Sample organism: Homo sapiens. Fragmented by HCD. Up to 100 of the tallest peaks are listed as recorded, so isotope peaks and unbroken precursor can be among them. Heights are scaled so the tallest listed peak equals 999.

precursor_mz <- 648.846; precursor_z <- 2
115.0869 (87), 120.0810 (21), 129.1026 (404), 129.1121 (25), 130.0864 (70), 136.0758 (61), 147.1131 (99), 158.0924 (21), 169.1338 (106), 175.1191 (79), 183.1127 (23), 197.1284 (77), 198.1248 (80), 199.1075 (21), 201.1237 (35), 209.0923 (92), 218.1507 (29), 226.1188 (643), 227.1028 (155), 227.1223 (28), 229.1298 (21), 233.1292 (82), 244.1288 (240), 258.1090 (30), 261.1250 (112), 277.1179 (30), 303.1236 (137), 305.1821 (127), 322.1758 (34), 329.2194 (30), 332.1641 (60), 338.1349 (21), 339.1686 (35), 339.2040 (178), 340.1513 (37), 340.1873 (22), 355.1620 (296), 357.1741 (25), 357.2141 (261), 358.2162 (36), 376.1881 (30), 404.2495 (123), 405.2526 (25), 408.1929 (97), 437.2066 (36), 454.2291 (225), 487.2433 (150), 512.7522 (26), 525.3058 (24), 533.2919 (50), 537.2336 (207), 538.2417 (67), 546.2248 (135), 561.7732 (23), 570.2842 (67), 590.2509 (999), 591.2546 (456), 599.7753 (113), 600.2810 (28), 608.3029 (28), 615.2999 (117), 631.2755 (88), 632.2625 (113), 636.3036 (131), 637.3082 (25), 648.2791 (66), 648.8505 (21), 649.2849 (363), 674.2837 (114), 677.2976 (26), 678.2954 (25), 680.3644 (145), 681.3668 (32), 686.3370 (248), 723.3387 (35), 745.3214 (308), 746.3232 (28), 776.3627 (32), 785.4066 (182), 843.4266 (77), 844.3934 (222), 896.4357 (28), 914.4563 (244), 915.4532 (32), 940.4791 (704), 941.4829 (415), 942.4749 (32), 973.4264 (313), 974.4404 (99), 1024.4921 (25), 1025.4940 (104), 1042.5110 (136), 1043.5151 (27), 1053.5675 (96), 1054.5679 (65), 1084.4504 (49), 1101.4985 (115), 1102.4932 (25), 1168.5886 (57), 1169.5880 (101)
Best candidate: KDIPYFEVSAK - almost certain, 99%
Theoretical neutral mass: 1295.6762 Da
Share of listed intensity explained: 41%
Species: Homo sapiens
Measured neutral mass: 1295.677 Da
Stretches of unproven order: none
Peak annotations: 120.0810: immonium F | 129.1026: y1-H2O+ | 130.0864: y1-NH3+ | 136.0758: immonium Y | 147.1131: y1+ | 201.1237: y2-NH3+ | 218.1507: y2+ | 226.1188: b2-H2O+ | 227.1028: b2-NH3+ | 227.1223: b2-H2O+ 13C | 244.1288: b2+ | 305.1821: y3+ | 329.2194: a3+ | 339.2040: b3-H2O+ | 340.1873: b3-NH3+ | 357.2141: b3+ | 358.2162: b3+ 13C | 376.1881: int FEV | 404.2495: y4+ | 405.2526: y4+ 13C | 408.1929: int PYF | 533.2919: y5+ | 537.2336: int PYFE | 538.2417: int PYFE 13C | 636.3036: int PYFEV | 637.3082: int PYFEV 13C | 648.8505: parent++ | 680.3644: y6+ | 681.3668: y6+ 13C | 723.3387: int PYFEVS | 843.4266: y7+ | 940.4791: y8+ | 941.4829: y8+ 13C | 1053.5675: y9+ | 1054.5679: y9+ 13C | 1168.5886: y10+